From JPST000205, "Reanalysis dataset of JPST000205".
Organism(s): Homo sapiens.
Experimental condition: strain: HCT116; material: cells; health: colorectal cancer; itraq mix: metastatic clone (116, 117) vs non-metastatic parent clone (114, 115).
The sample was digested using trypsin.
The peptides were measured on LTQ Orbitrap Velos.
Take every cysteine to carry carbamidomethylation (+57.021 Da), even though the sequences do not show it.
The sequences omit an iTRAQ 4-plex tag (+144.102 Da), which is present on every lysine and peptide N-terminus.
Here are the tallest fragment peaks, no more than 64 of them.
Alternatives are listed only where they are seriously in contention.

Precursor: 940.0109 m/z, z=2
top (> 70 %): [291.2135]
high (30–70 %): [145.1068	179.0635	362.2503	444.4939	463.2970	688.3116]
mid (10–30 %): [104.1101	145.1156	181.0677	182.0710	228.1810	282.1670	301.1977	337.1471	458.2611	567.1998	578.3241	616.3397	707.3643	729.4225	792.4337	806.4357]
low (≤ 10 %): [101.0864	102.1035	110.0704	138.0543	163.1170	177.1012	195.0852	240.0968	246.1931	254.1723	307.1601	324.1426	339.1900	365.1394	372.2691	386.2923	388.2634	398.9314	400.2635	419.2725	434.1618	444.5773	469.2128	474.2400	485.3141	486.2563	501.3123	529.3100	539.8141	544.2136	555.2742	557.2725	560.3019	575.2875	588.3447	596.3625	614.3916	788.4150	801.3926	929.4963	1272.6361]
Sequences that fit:
1. HGFSDIKVEDTAK [almost certain, 99%]
Modified residues: only the fixed ones | Elemental formula: C75[13C]9H135N20[15N]3O25 | Monoisotopic mass: 1878.0212 Da | Precursor mass error: -7.4 ppm | Matched intensity: 54% | Bond coverage: 11 of 12 | Species: Homo sapiens | Measured neutral mass: 1878.007 Da | Order not fixed by the main ion series: S4-D5
What each peak is:
  110.07 Imm-H
  145.11 intact tag
  254.17 a1
  282.17 b1
  291.21 y1
  339.19 b2
  362.25 y2
  372.27 KV internal
  386.29 IK internal
  458.26 a3
  463.30 y3
  486.26 b3
  501.31 DIK internal
  539.81 y7++
  555.27 b4-H2O
  578.32 y4
  588.34 SDIK internal
  596.36 y8++
  614.39 IKVE internal
  616.34 KVED internal
  688.31 b5
  707.36 y5
  788.42 y6-H2O
  801.39 b6
  806.44 y6